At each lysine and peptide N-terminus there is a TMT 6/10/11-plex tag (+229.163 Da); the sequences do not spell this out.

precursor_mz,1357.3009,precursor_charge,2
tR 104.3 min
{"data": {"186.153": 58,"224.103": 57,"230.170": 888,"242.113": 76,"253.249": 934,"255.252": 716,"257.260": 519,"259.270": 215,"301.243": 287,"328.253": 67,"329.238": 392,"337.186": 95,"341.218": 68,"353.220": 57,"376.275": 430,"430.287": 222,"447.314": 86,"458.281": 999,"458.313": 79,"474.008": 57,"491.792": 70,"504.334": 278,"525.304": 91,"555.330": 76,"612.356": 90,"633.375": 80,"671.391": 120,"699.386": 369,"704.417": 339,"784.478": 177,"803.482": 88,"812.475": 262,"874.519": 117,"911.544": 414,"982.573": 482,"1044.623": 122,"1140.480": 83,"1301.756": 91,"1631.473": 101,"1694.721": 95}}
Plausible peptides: {"VEPGSIVAIFGLGTVGLAVAEGAK": 0.99}
PTMs: only the fixed ones | Formula: C119[13C]8H211N27[15N]2O35 | Monoisotopic mass: 2712.5831 Da | Error: +1.5 ppm | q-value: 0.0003 | Precursor neutral mass: 2712.587 Da | Residues the ladder does not order: I9-L12, G13-V15, G16-L17
Peak identities: {"int PGS-H2O": 224.10, "tag ion": 230.17, "int PGS": 242.11, "a1": 301.24, "b1": 329.24, "int VGLA": 341.22, "y1": 376.28, "a2": 430.29, "y2": 447.31, "b2": 458.28, "y3": 504.33, "int PGSIVA": 525.30, "b3": 555.33, "b4": 612.36, "y4": 633.38, "a5": 671.39, "b5": 699.39, "y5": 704.42, "a6": 784.48, "y6": 803.48, "b6": 812.48, "y7": 874.52, "b7": 911.54, "b8": 982.57, "y9": 1044.62, "y12": 1301.76}

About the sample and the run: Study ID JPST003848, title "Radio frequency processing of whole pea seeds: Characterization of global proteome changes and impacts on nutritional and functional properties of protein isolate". This one is from Lathyrus oleraceus subsp. oleraceus. Sample conditions: material: seed protein isolate. Digestion: trypsin. The instrument was Q Exactive.